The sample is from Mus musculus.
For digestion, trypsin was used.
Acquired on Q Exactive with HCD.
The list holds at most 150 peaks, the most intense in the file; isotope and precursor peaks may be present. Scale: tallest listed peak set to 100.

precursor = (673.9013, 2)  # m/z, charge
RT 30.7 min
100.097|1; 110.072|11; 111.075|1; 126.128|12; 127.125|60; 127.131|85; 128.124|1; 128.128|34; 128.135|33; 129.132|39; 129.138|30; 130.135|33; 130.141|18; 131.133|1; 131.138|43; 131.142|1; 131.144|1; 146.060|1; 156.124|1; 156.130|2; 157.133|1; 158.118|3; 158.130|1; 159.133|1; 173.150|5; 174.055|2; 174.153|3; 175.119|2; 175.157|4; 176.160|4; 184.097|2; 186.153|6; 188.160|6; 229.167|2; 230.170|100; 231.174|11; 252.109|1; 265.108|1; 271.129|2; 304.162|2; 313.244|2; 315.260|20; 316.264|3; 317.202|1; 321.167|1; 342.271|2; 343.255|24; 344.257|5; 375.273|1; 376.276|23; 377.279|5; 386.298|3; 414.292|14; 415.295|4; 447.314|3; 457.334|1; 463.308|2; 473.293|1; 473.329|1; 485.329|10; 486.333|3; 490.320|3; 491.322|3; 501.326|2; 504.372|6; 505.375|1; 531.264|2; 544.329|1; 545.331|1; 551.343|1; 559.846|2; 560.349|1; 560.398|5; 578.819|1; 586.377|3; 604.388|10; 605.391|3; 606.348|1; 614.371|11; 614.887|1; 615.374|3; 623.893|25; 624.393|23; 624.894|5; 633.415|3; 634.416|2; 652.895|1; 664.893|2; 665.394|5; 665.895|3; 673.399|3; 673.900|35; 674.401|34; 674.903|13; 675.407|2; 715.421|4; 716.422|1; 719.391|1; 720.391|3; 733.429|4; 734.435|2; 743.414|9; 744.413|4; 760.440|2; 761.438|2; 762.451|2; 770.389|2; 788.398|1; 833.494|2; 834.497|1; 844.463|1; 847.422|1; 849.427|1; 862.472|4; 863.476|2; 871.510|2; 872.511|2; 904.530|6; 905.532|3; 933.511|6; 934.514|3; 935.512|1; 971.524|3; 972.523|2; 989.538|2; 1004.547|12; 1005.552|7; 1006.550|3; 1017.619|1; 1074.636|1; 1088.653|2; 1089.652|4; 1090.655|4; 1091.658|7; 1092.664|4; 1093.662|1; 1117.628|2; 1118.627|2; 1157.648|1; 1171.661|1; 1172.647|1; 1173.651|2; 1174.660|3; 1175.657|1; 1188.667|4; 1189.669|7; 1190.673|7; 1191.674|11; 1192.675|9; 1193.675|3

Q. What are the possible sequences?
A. (tmt)-IAAEEK(succ)K(tmt) - strong, 90%

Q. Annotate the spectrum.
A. 126.128 [reporter] | 127.125 [reporter] | 127.131 [reporter] | 128.124 [reporter] | 128.128 [reporter] | 128.135 [reporter] | 129.132 [reporter] | 129.138 [reporter] | 130.135 [reporter] | 130.141 [reporter] | 131.133 [reporter] | 131.138 [reporter] | 131.142 [reporter] | 131.144 [reporter] | 230.170 [intact tag] | 231.174 [intact tag M+1] | 315.260 [a1] | 316.264 [a1 M+1] | 343.255 [b1] | 344.257 [b1 M+1] | 376.276 [y1] | 377.279 [y1 M+1] | 386.298 [a2] | 414.292 [b2] | 415.295 [b2 M+1] | 457.334 [a3] | 485.329 [b3] | 486.333 [b3 M+1] | 586.377 [y2-H2O] | 604.388 [y2] | 605.391 [y2 M+1] | 614.371 [b4] | 615.374 [b4 M+1] | 664.893 [parent-H2O 2+] | 665.394 [parent-NH3 2+] | 665.895 [parent-NH3 2+ M+1] | 673.900 [parent 2+] | 674.401 [parent 2+ M+1] | 674.903 [parent 2+ M+2] | 675.407 [parent 2+ M+3] | 715.421 [y3-H2O] | 716.422 [y3-H2O M+1] | 733.429 [y3] | 734.435 [y3 M+1] | 743.414 [b5] | 744.413 [b5 M+1] | 844.463 [y4-H2O] | 862.472 [y4] | 863.476 [y4 M+1] | 933.511 [y5] | 934.514 [y5 M+1] | 935.512 [y5 M+2] | 971.524 [b6] | 972.523 [b6 M+1] | 1004.547 [y6] | 1005.552 [y6 M+1] | 1006.550 [y6 M+2]

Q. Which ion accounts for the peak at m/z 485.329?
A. m/z 485.329 is assigned as b3, that is, the first 3 residues (IAA), charge 1+.

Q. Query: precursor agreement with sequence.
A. The calculated m/z is 673.9002, so the error is +1.6 ppm.

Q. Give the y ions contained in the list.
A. y1, y2, y3, y4, y5 and y6.

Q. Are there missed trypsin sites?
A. No.